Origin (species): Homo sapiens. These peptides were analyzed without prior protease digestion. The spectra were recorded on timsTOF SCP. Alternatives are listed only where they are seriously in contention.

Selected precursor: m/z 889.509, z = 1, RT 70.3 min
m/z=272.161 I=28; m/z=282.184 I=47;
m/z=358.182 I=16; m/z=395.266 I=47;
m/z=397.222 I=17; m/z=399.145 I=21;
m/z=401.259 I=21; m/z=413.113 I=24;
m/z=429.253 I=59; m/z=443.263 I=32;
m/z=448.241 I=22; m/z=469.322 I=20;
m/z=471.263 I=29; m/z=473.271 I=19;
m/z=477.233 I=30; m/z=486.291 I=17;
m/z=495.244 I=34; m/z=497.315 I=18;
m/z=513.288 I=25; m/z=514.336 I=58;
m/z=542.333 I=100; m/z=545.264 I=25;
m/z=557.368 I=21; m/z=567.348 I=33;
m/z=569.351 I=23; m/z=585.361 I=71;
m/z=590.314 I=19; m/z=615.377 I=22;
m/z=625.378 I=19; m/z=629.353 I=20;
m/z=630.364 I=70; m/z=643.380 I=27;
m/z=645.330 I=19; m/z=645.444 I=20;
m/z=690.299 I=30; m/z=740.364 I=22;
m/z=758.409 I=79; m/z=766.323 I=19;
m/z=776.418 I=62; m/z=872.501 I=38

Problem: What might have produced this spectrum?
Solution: LPALFTDL - 99%

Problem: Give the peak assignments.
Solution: {"y4": 495.244, "y7": 776.418, "b3": 282.184, "b4": 395.266, "b5": 542.333, "b6": 643.380, "b7": 758.409, "y4-H2O": 477.233, "y5-H2O": 590.314, "a5": 514.336, "a6": 615.377, "int PALF": 429.253, "int PALFTD": 645.330}

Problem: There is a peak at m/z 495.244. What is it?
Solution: m/z 495.244 = y4; the last 4 residues (FTDL), charge 1+.

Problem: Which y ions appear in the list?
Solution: y4 and y7.

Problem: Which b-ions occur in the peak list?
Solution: b3, b4, b5, b6 and b7.

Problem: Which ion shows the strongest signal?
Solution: m/z 542.333, ion b5, the first 5 residues (LPALF), charge 1+.